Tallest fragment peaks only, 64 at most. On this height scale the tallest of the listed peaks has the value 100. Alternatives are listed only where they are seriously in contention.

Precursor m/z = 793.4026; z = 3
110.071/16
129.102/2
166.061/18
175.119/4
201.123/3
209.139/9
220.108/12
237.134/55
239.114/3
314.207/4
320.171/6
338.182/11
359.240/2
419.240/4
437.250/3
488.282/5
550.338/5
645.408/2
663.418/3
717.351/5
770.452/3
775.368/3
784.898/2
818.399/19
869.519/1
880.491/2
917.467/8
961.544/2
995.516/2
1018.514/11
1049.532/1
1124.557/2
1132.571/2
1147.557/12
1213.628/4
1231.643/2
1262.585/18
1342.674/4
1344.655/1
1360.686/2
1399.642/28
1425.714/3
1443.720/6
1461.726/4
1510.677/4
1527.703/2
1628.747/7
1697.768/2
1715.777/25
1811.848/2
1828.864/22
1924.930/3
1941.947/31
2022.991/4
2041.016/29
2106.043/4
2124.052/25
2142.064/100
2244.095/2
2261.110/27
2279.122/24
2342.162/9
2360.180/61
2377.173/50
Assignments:
mz,ion
175.119,y1
359.240,y3
488.282,y4
717.351,y6
818.399,y7
917.467,y8
1018.514,y9
1147.557,y10
1262.585,y11
1399.642,y12
1527.703,y13
1628.747,y14
1715.777,y15
1828.864,y16
1941.947,y17
2041.016,y18
2142.064,y19
2279.122,y20
237.134,b2
338.182,b3
437.250,b4
550.338,b5
663.418,b6
1231.643,b11
1360.686,b12
1461.726,b13
1510.677,y13-NH3
1697.768,y15-H2O
1811.848,y16-NH3
1924.930,y17-NH3
2022.991,y18-H2O
2124.052,y19-H2O
2261.110,y20-H2O
320.171,b3-H2O
419.240,b4-H2O
645.408,b6-H2O
961.544,b9-H2O
1213.628,b11-H2O
1342.674,b12-H2O
1443.720,b13-H2O
209.139,a2
201.123,int. TV
239.114,int. HT
314.207,int. TVL
110.071,immonium H
Proposed sequence: VHTVLISTQHDETVTNDEIAR
Estimated confidence: 99%
Mods: none
Molecular formula: C100H164N30O37
Share of listed intensity explained: 76%
Backbone bonds with an ion: 18 of 20
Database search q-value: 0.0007
Observed mass: 2377.186 Da
Residues whose order the peaks leave open: N16-D17, I19-A20

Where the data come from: Material from Nicotiana benthamiana was analysed. Protease used: trypsin. The peak lists were processed by MaxQuant, which moves fragments of known charge to their 1+ m/z.